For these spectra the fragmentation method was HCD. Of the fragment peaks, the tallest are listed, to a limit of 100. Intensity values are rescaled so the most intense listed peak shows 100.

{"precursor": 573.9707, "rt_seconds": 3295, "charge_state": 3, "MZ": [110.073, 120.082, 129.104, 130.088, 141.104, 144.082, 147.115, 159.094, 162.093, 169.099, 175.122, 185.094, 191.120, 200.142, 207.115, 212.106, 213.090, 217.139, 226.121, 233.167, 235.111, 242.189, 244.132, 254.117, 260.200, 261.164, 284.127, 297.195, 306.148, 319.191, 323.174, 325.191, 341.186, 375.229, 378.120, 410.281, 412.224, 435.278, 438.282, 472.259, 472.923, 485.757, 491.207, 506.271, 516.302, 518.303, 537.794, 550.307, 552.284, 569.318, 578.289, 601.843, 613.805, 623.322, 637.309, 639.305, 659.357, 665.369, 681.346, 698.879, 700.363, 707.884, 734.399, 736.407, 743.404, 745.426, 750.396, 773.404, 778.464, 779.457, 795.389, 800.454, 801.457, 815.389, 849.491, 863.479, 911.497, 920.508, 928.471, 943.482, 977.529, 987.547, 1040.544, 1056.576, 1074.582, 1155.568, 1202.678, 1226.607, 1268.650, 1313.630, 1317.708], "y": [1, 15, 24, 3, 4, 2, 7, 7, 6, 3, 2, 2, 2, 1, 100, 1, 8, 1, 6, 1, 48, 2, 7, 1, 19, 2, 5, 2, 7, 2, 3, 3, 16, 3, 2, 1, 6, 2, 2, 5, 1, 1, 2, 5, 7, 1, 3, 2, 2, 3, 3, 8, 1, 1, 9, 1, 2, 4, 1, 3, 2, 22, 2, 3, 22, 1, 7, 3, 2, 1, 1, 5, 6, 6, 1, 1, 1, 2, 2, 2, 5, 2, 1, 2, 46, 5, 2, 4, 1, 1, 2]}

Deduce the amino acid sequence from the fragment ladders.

The precursor at m/z 573.9707 with charge 3+ has a neutral mass of 1718.890 Da.

y fragments, read from the C-terminus, starting with one water and one proton (19.018):
y1 147.115: +128.097 = K
y2 260.200: +113.085 = L/I
y3 375.229: +115.029 = D
y4 506.271: +131.042 = M
y5 637.309: +131.038 = M
y6 750.396: +113.087 = L/I
y7 863.479: +113.083 = L/I
y8 920.508: +57.029 = G
y9 977.529: +57.021 = G
y10 1074.582: +97.053 = P
y11 1202.678: +128.096 = K
y12 1317.708: +115.030 = D
The whole peptide (MH+) lies 402.19 above the last y ion, matching an unread stretch

b ions, from the N-terminus, starting at a proton (1.007):
b2 235.111: +234.104 = possibly A + Y, or F + S, or H + P (order not shown)
b3 306.148: +71.037 = A

The complement of y 1317.708 lies 97.05 from b 306.148: P

That gives <gap 234.104>APDKPGGLLMMDLK; these steps do not settle the rest. Any L could be I.

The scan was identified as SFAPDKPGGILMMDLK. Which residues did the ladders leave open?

- SF: calculated 234.100, observed 234.104
Total: 1718.874 Da calculated, 1718.890 Da from the precursor.

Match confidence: 0.99
Assigned peaks: 207.115 is a2; 235.111 is b2; 1074.582 is y10; 129.104 is y1-H2O; 707.884 is y13++; 743.404 is y14++; 260.200 is y2; 341.186 is internal-PDK; 120.082 is imm F; 637.309 is y5; 213.090 is internal-PD; 601.843 is y11++; 147.115 is y1; 244.132 is internal-DK; 750.396 is y6; 306.148 is b3; 412.224 is internal-APDK; 506.271 is y4; 472.259 is y13+++; 284.127 is internal-APD; 977.529 is y9; 141.104 is internal-AP-CO; 325.191 is internal-PGGI; 130.088 is y1-NH3; 375.229 is y3; 169.099 is internal-AP; 569.318 is internal-PGGILM; 537.794 is y10++; 698.879 is y13-H2O++; 659.357 is y12++; 378.120 is internal-MMD; 185.094 is internal-PD-CO; 1056.576 is y10-H2O; 242.189 is y2-H2O; 552.284 is internal-PDKPGG; 1317.708 is y12; 920.508 is y8; 734.399 is y14-H2O++; 491.207 is internal-LMMD; 1202.678 is y11; 863.479 is y7; 485.757 is b10++; 212.106 is internal-PGG